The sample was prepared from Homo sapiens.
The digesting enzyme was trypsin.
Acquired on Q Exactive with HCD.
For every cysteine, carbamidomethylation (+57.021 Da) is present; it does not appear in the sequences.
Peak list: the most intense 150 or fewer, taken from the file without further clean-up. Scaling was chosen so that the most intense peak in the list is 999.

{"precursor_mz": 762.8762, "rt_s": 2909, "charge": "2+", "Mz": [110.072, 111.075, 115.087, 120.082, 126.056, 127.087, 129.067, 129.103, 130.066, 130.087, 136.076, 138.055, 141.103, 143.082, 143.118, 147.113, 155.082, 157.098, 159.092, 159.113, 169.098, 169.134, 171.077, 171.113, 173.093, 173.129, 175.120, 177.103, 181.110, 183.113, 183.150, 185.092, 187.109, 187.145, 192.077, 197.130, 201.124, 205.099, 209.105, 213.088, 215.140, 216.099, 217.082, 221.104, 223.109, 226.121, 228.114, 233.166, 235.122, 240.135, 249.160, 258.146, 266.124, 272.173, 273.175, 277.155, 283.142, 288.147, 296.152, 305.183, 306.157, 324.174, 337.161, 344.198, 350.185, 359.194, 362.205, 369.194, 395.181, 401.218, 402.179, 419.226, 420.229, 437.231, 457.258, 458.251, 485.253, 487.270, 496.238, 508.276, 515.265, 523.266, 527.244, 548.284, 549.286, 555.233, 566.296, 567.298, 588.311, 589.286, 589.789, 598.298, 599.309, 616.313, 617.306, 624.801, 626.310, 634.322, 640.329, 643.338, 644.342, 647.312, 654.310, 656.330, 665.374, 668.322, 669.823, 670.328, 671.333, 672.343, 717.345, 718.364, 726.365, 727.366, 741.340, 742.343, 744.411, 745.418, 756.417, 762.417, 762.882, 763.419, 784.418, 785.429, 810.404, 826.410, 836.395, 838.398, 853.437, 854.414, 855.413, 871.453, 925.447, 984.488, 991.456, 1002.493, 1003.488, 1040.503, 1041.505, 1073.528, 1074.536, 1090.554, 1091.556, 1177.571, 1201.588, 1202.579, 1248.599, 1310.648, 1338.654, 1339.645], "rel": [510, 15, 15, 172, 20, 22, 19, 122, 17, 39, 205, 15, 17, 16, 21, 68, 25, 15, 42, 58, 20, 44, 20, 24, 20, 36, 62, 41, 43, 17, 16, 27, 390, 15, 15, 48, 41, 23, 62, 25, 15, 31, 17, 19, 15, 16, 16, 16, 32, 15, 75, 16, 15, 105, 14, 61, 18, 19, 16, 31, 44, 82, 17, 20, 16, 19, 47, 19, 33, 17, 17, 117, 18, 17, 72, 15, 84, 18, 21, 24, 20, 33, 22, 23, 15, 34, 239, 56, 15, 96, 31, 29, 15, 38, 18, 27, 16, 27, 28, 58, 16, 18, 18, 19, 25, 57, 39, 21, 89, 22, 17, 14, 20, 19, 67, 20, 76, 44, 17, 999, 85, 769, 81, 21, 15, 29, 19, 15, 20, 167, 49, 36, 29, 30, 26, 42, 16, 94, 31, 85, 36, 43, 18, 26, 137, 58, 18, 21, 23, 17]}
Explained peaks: 187.109 is y2 +PA, 523.266 is y5 +AQH, 654.310 is y6 +M, 741.340 is y7 +S, 1040.503 is y9 +WL, 1177.571 is y10 +H, 589.286 is y10^2+, 1248.599 is y11 +A, 624.801 is y11^2+, 277.155 is b2 +YL, 485.253 is b4 +AH, 671.333 is b5 +W, 784.418 is b6 +L, 871.453 is b7 +S, 1002.493 is b8 +M, 1073.528 is b9 +A, 1201.588 is b10 +Q, 1338.654 is b11 +H, 669.823 is b11^2+, 169.098 is y2-H2O, 306.157 is y3-H2O, 853.437 is b7-H2O, 984.488 is b8-H2O, 249.160 is a2, 457.258 is a4, 643.338 is a5, 1310.648 is a11, 762.882 is p^2+, 173.129 is LS-CO internal, 181.110 is AH-CO internal, 183.113 is LS-H2O internal, 201.124 is LS internal, 209.105 is AH internal, 235.122 is HP internal, 266.124 is QH internal, 337.161 is AQH internal, 395.181 is AHW internal, 437.231 is HWL internal, 110.072 is Imm-H, 136.076 is Imm-Y, 159.092 is Imm-W, 111.075 is Imm-H M+1, 589.789 is y10^2+ M+1, 644.342 is a5 M+1, 670.328 is b11^2+ M+1, 672.343 is b5 M+1, 742.343 is y7 M+1, 1003.488 is b8 M+1, 1041.505 is y9 M+1, 1074.536 is b9 M+1
Top hit: YLAHWLSMAQHPA
Confidence in the match: almost certain
Modifications: none
Monoisotopic mass: 1523.7344 Da
Precursor error: +2.3 ppm
Share of listed intensity explained: 38%
Cleavages seen: 10 of 12
Neutral mass: 1523.738 Da
Order taken from the database: Y1-L2, P12-A13